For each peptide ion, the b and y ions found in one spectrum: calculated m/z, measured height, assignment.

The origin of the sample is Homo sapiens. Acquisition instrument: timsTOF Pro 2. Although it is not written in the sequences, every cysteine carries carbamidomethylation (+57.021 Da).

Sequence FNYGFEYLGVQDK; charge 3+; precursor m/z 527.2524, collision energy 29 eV
mz:390.1983 ab:100 (y3)
mz:425.1819 ab:65 (b3)
mz:482.2034 ab:65 (b4)
mz:489.2668 ab:65 (y4)
mz:546.2882 ab:84 (y5)
mz:629.2719 ab:68 (b5)
mz:659.3723 ab:96 (y6)
mz:758.3144 ab:98 (b6)
mz:822.4356 ab:49 (y7)
mz:921.3777 ab:80 (b7)

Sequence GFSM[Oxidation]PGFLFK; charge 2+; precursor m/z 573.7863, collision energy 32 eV
mz:292.1292 ab:37 (b3)
mz:294.1812 ab:30 (y2)
mz:407.2653 ab:68 (y3)
mz:439.1646 ab:38 (b4)
mz:611.3552 ab:40 (y5)
mz:708.4079 ab:100 (y6)
mz:855.4433 ab:23 (y7)
mz:942.4753 ab:33 (y8)
mz:1000.4597 ab:57 (b9)

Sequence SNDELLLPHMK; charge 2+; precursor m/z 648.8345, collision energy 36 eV
mz:278.1533 ab:32 (y2)
mz:317.1092 ab:22 (b3)
mz:415.2122 ab:20 (y3)
mz:446.1518 ab:48 (b4)
mz:512.2650 ab:100 (y4)
mz:559.2358 ab:22 (b5)
mz:625.3490 ab:27 (y5)
mz:672.3199 ab:17 (b6)
mz:738.4331 ab:30 (y6)
mz:851.5172 ab:18 (y7)
mz:980.5598 ab:19 (y8)
mz:1019.5156 ab:19 (b9)
mz:1095.5867 ab:16 (y9)

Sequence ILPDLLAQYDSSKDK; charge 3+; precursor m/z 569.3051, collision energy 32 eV
mz:227.1754 ab:87 (b2)
mz:552.3392 ab:70 (b5)
mz:634.3301 ab:49 (y11^2)
mz:679.3257 ab:56 (y6)
mz:736.4603 ab:77 (b7)
mz:740.3699 ab:100 (y13^2)
mz:780.4012 ab:56 (b14^2)
mz:842.3890 ab:44 (y7)
mz:1041.4847 ab:77 (y9)
mz:1154.5688 ab:62 (y10)

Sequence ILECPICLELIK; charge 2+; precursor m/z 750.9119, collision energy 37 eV
mz:356.2180 ab:43 (b3)
mz:516.2487 ab:22 (b4)
mz:613.3014 ab:100 (b5)
mz:985.5751 ab:44 (y8)
mz:1145.6057 ab:29 (y9)
mz:1274.6483 ab:57 (y10)
mz:1387.7324 ab:26 (y11)

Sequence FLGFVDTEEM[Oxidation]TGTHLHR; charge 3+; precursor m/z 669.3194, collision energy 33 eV
mz:261.1598 ab:64 (b2)
mz:318.1812 ab:58 (b3)
mz:411.2225 ab:68 (y7^2)
mz:465.2496 ab:52 (b4)
mz:484.7402 ab:80 (y8^2)
mz:549.2615 ab:11 (y9^2)
mz:562.3209 ab:90 (y4)
mz:564.3181 ab:72 (b5)
mz:663.3685 ab:35 (y5)
mz:664.3066 ab:68 (y11^2)
mz:679.3450 ab:59 (b6)
mz:720.3900 ab:40 (y6)
mz:721.8201 ab:100 (y12^2)
mz:771.3543 ab:86 (y13^2)
mz:821.4377 ab:35 (y7)
mz:844.8885 ab:72 (y14^2)
mz:873.3992 ab:100 (y15^2)
mz:909.4352 ab:49 (b8)
mz:929.9412 ab:84 (y16^2)
mz:968.4731 ab:32 (y8)
mz:1097.5156 ab:43 (y9)

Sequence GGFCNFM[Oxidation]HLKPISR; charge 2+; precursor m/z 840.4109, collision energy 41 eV
mz:422.1493 ab:52 (b4)
mz:472.2878 ab:100 (y4)
mz:600.3828 ab:54 (y5)
mz:683.2606 ab:76 (b6)
mz:713.4669 ab:41 (y6)
mz:830.2960 ab:35 (b7)
mz:850.5258 ab:44 (y7)
mz:967.3549 ab:43 (b8)
mz:997.5612 ab:48 (y8)
mz:1080.4390 ab:75 (b9)
mz:1208.5339 ab:12 (b10)

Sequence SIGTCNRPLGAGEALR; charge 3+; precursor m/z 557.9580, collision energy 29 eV
mz:359.1925 ab:14 (b4)
mz:359.2401 ab:21 (y3)
mz:442.2534 ab:24 (y9^2)
mz:500.2556 ab:11 (b9^2)
mz:545.3042 ab:16 (y5)
mz:577.3254 ab:23 (y11^2)
mz:616.3413 ab:12 (y6)
mz:657.3170 ab:19 (b13^2)
mz:657.3408 ab:17 (y12^2)
mz:673.3628 ab:17 (y7)
mz:707.8646 ab:23 (y13^2)
mz:736.3754 ab:100 (y14^2)
mz:786.4468 ab:12 (y8)
mz:883.4996 ab:15 (y9)

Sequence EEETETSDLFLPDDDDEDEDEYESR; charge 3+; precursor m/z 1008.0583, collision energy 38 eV
mz:554.2569 ab:32 (y4)
mz:798.3264 ab:37 (y6)
mz:806.3051 ab:39 (b7)
mz:864.8032 ab:100 (y14^2)
mz:921.3320 ab:53 (b8)
mz:921.3452 ab:57 (y15^2)
mz:1034.4160 ab:26 (b9)
mz:1286.4655 ab:27 (y10)
mz:1294.5685 ab:40 (b11)
mz:1631.5464 ab:16 (y13)

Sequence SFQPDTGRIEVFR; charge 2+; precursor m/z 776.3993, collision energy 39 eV
mz:322.1874 ab:54 (y2)
mz:363.1663 ab:100 (b3)
mz:421.2558 ab:62 (y3)
mz:550.2984 ab:54 (y4)
mz:663.3824 ab:53 (y5)
mz:977.5527 ab:28 (y8)
mz:1131.5430 ab:23 (b10)
mz:1377.6797 ab:39 (b12)

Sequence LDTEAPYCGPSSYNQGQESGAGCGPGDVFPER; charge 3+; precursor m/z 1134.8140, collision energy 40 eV
mz:401.2143 ab:58 (y3)
mz:530.2457 ab:88 (b5)
mz:548.2827 ab:73 (y4)
mz:595.7666 ab:39 (y11^2)
mz:950.3924 ab:100 (b8)
mz:973.4738 ab:35 (y9)
mz:1104.4667 ab:14 (b10)
mz:1227.0248 ab:66 (y24^2)
mz:1441.5940 ab:48 (b13)